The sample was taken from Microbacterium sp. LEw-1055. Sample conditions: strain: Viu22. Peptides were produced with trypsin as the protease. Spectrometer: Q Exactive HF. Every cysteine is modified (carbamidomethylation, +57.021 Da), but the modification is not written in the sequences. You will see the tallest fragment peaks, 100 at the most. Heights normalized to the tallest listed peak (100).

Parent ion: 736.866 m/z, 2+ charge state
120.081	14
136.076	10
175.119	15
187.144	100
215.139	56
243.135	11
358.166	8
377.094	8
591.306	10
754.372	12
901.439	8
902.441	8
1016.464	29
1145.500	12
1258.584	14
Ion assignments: 175.119 y1, 591.306 y5, 754.372 y6, 901.439 y7, 1016.464 y8, 1145.500 y9, 1258.584 y10, 215.139 b2, 187.144 a2, 243.135 internal LE, 120.081 immonium F, 136.076 immonium Y, 902.441 y7 iso1
First choice: TLLEDFYSSIER (99%)
Mods: none | Formula: C66H101N15O23 | Calculated mass: 1471.7195 Da | Cleavages seen: 7 of 11 | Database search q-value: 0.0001